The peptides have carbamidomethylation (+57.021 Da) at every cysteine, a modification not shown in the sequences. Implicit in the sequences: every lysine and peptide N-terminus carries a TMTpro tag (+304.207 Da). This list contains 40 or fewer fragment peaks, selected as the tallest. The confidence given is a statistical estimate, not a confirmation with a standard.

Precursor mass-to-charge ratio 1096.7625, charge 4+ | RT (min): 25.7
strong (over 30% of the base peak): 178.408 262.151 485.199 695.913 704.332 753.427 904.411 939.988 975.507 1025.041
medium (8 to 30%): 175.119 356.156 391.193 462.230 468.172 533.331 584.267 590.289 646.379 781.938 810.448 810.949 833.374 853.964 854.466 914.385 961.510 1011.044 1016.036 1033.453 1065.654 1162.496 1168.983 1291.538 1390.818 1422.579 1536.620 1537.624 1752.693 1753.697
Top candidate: AKQEPEVN(+0.98)GGSGDAVPSGNEVSENMEEEAENQAESR
Posterior probability: 99%
Not ruled out: none
Modifications: deamidation on N8
Calculated mass: 4383.0178 Da
Backbone bonds with an ion: 24 of 35
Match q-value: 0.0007
From protein: Nuclear autoantigenic sperm protein (NASP, P49321)
Protein's organism: Homo sapiens
Precursor neutral mass: 4383.021 Da
Stretches of unproven order: A1-E4, P5-E6, G12-D13, P16-V21, S22-E23
Fragment matches: y1 (175.12), y2 (262.15), internal-PSGN (356.16), y3 (391.19), y4 (462.23), internal-PSGNE (485.20), b4(2+) (533.33), internal-PSGNEV (584.27), y5 (590.29), b6(2+) (646.38), b7(2+) (695.91), y6 (704.33), b8(2+) (753.43), b9(2+) (781.94), b10(2+) (810.45), b10(2+) iso1 (810.95), y7 (833.37), b11(2+) (853.96), b11(2+) iso1 (854.47), y8 (904.41), b13(2+) (939.99), b14(2+) (975.51), b15-18(2+) (1016.04), b15(2+) (1025.04), y9 (1033.45), b4 (1065.65), y10 (1162.50), y11 (1291.54), b7 (1390.82), y12 (1422.58), y13 (1536.62), y13 iso1 (1537.62), y15 (1752.69), y15 iso1 (1753.70)

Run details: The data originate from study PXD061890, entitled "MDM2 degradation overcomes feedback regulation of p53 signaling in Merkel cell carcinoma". The sample material stems from Homo sapiens. Digestion protease: trypsin. Setup: Orbitrap Fusion Lumos, HCD.